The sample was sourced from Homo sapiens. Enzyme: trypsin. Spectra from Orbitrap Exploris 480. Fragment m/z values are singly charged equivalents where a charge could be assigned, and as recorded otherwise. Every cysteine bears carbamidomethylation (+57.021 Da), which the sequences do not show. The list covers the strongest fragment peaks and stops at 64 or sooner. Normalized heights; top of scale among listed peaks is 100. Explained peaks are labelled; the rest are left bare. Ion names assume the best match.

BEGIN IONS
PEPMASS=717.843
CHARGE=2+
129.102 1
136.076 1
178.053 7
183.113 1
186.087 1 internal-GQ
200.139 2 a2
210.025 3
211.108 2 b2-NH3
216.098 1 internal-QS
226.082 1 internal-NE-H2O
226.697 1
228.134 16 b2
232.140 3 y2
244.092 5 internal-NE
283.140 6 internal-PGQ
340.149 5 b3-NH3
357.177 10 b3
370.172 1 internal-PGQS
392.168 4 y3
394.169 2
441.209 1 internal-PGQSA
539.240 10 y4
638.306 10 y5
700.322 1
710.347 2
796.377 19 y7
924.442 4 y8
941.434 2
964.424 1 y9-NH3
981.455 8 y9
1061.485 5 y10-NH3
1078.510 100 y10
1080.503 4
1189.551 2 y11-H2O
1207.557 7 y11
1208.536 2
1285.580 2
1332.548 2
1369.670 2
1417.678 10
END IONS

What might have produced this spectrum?
INEPGQSAVFCGR
Probability correct: 99%

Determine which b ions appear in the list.
b2 and b3.

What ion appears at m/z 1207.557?
The ion y11 accounts for m/z 1207.557: the last 11 residues (EPGQSAVFCGR), charge 1+.

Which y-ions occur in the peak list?
y2, y3, y4, y5, y7, y8, y9, y10 and y11.